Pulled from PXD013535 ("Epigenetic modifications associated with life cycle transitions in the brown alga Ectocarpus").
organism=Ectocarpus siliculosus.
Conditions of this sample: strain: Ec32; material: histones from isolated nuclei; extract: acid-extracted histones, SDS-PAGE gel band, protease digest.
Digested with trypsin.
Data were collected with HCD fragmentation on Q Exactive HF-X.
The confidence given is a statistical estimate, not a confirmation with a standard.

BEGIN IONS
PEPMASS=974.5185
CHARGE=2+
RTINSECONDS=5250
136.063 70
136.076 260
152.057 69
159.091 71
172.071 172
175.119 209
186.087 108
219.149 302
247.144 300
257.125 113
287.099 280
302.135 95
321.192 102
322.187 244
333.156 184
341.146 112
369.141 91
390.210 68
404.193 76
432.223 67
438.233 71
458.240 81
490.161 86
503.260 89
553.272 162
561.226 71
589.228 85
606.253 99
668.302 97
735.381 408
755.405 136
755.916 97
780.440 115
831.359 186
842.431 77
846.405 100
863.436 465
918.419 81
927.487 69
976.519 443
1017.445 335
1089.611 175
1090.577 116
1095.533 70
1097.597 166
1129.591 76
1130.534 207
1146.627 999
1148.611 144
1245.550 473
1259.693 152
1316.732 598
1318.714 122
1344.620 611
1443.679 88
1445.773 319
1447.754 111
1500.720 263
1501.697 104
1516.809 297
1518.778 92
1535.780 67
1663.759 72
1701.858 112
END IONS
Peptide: VFGQAEGLGLLQGNLEFR
Estimated confidence: 99%
Modified residues: none
Molecular formula: C88H138N24O26
Calculated mass: 1947.0214 Da
Error: +0.5 ppm
Matched intensity: 49%
Backbone bonds with an ion: 11 of 17
Protein match: Insulysin isoform 1 (Esi_1103_0001, D7FHU5)
Position in protein: 299-316
Taxon: Ectocarpus siliculosus
Order not fixed by the main ion series: V1-F2, G3-Q4, G7-L8, G13-E16
Annotation:
175.119 → y1+
322.187 → y2+
735.381 → y6+
863.436 → y7+
976.519 → y8+
1089.611 → y9+
1146.627 → y10+
1316.732 → y12+
1445.773 → y13+
1516.809 → y14+
247.144 → b2+
432.223 → b4+
503.260 → b5+
846.405 → y7-NH3+
1129.591 → y10-NH3+
219.149 → a2+
172.071 → int GN
186.087 → int GQ
257.125 → int GQA
333.156 → int FGQ
404.193 → int FGQA